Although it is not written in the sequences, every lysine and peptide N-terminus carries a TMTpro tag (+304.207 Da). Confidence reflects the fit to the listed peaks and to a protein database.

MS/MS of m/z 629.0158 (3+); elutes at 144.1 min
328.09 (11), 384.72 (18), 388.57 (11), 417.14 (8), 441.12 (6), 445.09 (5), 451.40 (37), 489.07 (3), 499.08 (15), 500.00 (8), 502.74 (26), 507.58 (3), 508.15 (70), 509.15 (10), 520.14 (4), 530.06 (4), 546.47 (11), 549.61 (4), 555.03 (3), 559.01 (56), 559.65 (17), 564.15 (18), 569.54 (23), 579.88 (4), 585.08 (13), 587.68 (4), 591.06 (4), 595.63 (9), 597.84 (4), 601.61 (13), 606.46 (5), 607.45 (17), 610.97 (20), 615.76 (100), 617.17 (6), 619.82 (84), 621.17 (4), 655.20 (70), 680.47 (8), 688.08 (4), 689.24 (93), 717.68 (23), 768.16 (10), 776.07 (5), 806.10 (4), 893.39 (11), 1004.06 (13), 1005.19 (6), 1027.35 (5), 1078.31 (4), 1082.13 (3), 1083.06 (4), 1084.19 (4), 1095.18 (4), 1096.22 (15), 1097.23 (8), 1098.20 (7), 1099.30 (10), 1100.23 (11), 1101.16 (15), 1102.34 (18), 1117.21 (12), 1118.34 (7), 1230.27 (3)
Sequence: NGDNALDLLM[Oxidation]GK
How sure: near certain
Also possible: none found
Explained intensity: 55%
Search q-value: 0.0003
Source protein: Gp11.2 (11.2, B6V2P8)
Residues: 414-425
Measured neutral mass: 1884.026 Da
Stretches of unproven order: N1-D3, N4-A5
Peak identities: b9 2+ 615.76, b10 2+ 689.24, y2 508.15, y3 655.20, b8 2+ 559.01, y1 451.40, b7 2+ 502.74, b11 2+ 717.68, y4 2+ 384.72, y6 2+ 499.08, y3 2+ 328.09, b5 2+ 388.57, y2 isotope 509.15, y4 768.16, y5 2+ 441.12, b5 776.07, b6 2+ 445.09, b3 591.06, b4-NH3 688.08

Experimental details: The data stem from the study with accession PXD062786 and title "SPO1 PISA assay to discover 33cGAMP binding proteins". The sample derives from Bacillus phage SPO1. Recorded for this sample: material: phage-infected cell lysate; extract: soluble protein after heat treatment (PISA); multiplexed conditions: buffer control, 3′3′-cGAMP 200 µM, 3′3′-cGG 200 µM; heat gradient 48–58 °C. Digest: trypsin. Spectra were acquired by CID fragmentation; the instrument was Orbitrap Eclipse. MS2 resolution: low (0.5 m/z tolerance).